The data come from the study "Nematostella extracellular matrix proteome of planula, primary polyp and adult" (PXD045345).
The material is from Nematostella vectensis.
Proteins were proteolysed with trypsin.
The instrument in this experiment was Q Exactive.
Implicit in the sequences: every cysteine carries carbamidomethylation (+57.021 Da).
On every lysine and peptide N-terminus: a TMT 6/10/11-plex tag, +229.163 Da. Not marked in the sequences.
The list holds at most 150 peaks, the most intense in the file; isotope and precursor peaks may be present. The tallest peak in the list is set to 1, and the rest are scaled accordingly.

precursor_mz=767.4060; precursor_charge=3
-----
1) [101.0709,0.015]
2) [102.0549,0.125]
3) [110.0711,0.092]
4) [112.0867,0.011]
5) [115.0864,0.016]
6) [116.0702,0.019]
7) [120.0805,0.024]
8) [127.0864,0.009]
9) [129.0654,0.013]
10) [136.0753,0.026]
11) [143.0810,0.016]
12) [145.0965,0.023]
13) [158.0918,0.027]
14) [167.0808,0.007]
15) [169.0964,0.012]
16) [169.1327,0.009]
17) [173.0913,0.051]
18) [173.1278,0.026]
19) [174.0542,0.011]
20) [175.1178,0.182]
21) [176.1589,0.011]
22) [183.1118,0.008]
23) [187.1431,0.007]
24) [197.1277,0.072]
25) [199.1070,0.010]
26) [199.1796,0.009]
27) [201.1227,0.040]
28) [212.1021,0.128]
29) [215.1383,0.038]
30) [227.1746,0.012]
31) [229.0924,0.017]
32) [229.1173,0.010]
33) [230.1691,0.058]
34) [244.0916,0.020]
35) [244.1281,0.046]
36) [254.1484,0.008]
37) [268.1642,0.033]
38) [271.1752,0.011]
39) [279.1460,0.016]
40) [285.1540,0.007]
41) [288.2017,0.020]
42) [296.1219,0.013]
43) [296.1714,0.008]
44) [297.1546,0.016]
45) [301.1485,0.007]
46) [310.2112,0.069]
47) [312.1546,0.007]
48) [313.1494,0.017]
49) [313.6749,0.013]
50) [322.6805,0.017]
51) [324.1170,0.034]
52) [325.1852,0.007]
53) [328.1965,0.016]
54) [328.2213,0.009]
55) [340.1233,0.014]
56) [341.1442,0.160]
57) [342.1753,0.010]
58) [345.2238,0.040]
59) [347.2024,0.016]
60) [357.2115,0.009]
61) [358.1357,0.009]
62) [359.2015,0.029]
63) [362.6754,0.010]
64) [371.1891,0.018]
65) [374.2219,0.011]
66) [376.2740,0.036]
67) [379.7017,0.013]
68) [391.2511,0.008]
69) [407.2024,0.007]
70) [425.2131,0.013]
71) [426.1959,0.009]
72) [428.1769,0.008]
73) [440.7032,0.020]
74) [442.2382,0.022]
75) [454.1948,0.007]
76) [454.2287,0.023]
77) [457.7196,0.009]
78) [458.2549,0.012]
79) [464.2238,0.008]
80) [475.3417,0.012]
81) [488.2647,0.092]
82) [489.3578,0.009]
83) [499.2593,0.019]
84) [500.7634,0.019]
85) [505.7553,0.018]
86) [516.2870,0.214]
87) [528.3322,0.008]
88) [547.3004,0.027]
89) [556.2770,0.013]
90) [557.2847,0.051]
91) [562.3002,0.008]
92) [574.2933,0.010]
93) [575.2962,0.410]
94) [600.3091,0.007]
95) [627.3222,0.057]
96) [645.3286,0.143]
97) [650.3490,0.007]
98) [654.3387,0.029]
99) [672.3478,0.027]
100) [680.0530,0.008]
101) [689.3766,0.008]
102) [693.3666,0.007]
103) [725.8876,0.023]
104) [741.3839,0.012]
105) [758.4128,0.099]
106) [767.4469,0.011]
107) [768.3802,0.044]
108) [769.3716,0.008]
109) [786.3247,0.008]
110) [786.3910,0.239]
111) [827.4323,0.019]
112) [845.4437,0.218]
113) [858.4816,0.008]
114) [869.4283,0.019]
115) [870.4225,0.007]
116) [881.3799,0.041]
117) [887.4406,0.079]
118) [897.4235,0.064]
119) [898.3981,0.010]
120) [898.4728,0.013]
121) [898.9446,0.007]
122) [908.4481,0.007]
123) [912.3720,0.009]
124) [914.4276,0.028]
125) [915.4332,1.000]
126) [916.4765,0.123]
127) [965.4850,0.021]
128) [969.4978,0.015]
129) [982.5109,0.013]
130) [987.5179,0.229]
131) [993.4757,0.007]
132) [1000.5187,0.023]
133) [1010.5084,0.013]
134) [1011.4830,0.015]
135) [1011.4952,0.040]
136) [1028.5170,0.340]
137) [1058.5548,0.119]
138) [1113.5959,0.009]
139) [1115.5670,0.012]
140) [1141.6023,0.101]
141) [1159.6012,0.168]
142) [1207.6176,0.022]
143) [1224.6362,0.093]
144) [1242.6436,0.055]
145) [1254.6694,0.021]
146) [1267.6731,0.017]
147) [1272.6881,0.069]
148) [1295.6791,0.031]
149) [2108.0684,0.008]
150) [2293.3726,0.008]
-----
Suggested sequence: SGNSPNEILTAAASLEGNGIR (very high)
Mods: only the fixed ones
Formula: C93[13C]4H163N28[15N]O35
Calculated mass: 2299.1971 Da
Intensity explained: 83%
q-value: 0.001
Protein match: VWFA domain-containing protein (NEMVEDRAFT_v1g207953, A7S7E3)
Measured neutral mass: 2299.196 Da
Order taken from the database: S1-G2, G17-N18
Peaks accounted for:
Imm-E 102.0549
Imm-R-NH3 112.0867
internal AA-CO 115.0864
internal AA 143.0810
internal TA-CO 145.0965
y1-NH3 158.0918
internal TA 173.0913
internal SL-CO 173.1278
y1 175.1178
internal SL-H2O 183.1118
internal LT-CO 187.1431
internal LT-H2O 197.1277
internal IL-CO 199.1796
internal SL 201.1227
internal PN 212.1021
internal LT 215.1383
internal IL 227.1746
internal GNG 229.0924
cleaved tag 230.1691
internal NE 244.0916
internal TAA 244.1281
y2-NH3 271.1752
internal NGI 285.1540
y2 288.2017
internal AAAS 301.1485
internal ILT-H2O 310.2112
y3-NH3 328.1965
internal ILT 328.2213
internal PNE 341.1442
internal GNGI 342.1753
y3 345.2238
internal LTAA 357.2115
internal EGNG 358.1357
b2 374.2219
internal SPNE 428.1769
y4-NH3 442.2382
internal PNEI 454.2287
b3 488.2647
y5-NH3 499.2593
y5 516.2870
a4 547.3004
b4-H2O 557.2847
b4 575.2962
y6-H2O 627.3222
y6 645.3286
b5-H2O 654.3387
b5 672.3478
y7-NH3 741.3839
y7 758.4128
b6-NH3 769.3716
b6 786.3910
y8-H2O 827.4323
y8 845.4437
a7 887.4406
b7-H2O 897.4235
b7-NH3 898.3981
y9-H2O 898.4728
b7 915.4332
y9 916.4765
y10 987.5179
a8 1000.5187
b8-H2O 1010.5084
b8-NH3 1011.4952
b8 1028.5170
y11 1058.5548
b9 1141.6023
y12 1159.6012
b10-H2O 1224.6362
b10 1242.6436
y13-H2O 1254.6694
y13 1272.6881
b11-H2O 1295.6791
b20-H2O 2108.0684